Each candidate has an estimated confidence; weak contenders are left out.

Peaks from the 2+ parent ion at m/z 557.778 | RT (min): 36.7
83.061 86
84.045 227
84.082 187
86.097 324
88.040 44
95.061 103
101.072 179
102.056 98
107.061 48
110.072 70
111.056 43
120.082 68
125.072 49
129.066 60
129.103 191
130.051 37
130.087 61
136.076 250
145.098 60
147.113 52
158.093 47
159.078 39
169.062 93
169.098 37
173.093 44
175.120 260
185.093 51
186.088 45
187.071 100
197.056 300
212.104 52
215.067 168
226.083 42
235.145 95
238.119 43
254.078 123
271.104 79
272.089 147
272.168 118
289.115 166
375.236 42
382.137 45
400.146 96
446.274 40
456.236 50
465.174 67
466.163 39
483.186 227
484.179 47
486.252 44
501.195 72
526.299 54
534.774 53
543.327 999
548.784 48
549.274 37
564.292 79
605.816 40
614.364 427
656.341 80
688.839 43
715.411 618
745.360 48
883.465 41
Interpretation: [+42.0106]-DGGQTAPASIR
P(correct): 0.80
Peak identities: 84.045: imm(Q-NH3), 86.097: imm(L/I), 88.040: imm(D), 101.072: imm(Q), 130.051: a1, 145.098: internal-TA-CO, 158.093: y1-NH3, 159.078: internal-AS, 169.098: internal-AP, 173.093: internal-TA, 175.120: y1, 186.088: internal-GQ, 187.071: a2, 197.056: b2-H2O, 215.067: b2, 254.078: b3-H2O, 272.089: b3, 272.168: y5^2+, 375.236: y3, 382.137: b4-H2O, 400.146: b4, 446.274: y4, 483.186: b5-H2O, 501.195: b5, 526.299: y5-NH3, 543.327: y5, 614.364: y6, 715.411: y7, 883.465: y9-NH3

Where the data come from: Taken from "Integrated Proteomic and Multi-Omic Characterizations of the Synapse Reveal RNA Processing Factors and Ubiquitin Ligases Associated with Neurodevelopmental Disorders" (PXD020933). The study's record names Homo sapiens and Mus musculus. Recorded for this sample: material: cortex; genotype: wild type; treatment: immunoprecipitation with anti-CUL3; time: adult; extract: immunoprecipitate. The peptides come from proteins digested with trypsin. MS/MS on Q Exactive, fragmentation by HCD.